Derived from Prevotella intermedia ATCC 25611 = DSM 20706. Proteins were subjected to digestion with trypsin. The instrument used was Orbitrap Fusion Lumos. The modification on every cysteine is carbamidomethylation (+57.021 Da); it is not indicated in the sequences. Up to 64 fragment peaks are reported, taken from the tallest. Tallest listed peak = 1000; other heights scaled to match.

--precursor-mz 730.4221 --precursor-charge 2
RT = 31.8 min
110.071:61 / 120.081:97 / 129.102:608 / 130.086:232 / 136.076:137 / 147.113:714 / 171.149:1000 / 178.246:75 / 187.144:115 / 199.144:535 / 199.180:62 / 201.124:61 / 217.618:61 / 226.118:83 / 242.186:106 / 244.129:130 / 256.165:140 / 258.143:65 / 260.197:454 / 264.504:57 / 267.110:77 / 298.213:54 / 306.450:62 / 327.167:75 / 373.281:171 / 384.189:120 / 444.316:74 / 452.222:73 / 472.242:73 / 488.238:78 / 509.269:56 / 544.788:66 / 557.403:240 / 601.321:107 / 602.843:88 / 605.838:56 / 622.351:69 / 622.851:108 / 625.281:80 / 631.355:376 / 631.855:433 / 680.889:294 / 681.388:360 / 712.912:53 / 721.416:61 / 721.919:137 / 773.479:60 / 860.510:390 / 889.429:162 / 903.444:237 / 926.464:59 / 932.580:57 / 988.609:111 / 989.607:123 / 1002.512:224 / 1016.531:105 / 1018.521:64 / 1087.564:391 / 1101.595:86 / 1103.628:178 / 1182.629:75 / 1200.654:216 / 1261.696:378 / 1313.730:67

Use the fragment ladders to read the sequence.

Precursor m/z 730.4221, charge 2+, neutral mass 1458.830 Da.

The y ions, taken from the C-terminus, build up from water plus a proton (19.018):
y1 147.113: +128.095 = K
y2 260.197: +113.084 = L/I
y3 373.281: +113.084 = L/I
y4 444.316: +71.035 = A
y5 557.403: +113.087 = L/I
y7 773.479: +216.076 = a gap consistent with D + T, or E + S
y8 860.510: +87.031 = S
y9 988.609: +128.099 = K
y10 1103.628: +115.019 = D
y12 1261.696: +158.068 = a gap consistent with A + S, or G + T
Mass difference, last y ion to MH+: 198.14 = perhaps V + V

b-ion ladder, read starting at the N-terminus, from a single proton (1.007):
b2 199.144: +198.137 = perhaps V + V
b3 256.165: +57.021 = G
b5 472.242: +216.077 = a gap consistent with D + T, or E + S
b ion 903.444: +431.202 = an unresolved gap
b ion 1016.531: +113.087 = L/I
b ion 1087.564: +71.033 = A
b ion 1200.654: +113.090 = L/I
b ion 1313.730: +113.076 = L/I
Last b -> MH+ - H2O (whole peptide): 128.10 = K

The complement of y 1103.628 lies 101.05 from b 256.165: T

That gives <gap 198.137>GTDKS<gap 216.076>LALLK; these steps do not settle the rest. L stands for leucine or isoleucine, which have the same mass.

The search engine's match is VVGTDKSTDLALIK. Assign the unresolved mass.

VV accounts for the 198.137 gap (calc. 198.137).
TD accounts for the 216.076 gap (calc. 216.075).
Its calculated mass is 1458.829 Da, and the precursor gives 1458.830.

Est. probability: 99%
Annotated peaks:
y1: 147.11
y2: 260.20
y3: 373.28
y4: 444.32
y5: 557.40
y7: 773.48
y8: 860.51
y9: 988.61
y10: 1103.63
y11^2: 602.84
y12: 1261.70
y12^2: 631.36
y13^2: 680.89
b2: 199.14
b3: 256.17
b5: 472.24
b9: 903.44
b9^2: 452.22
b10: 1016.53
b11: 1087.56
b12: 1200.65
b13: 1313.73
y1-18: 129.10
y1-17: 130.09
y2-18: 242.19
y12-18^2: 622.35
b12-18: 1182.63
a2: 171.15
prec-18^2: 721.42
internal-DK: 244.13
internal-VGT: 258.14
internal-LAL: 298.21
y12^2 isotope: 631.86
y13^2 isotope: 681.39
y9 isotope: 989.61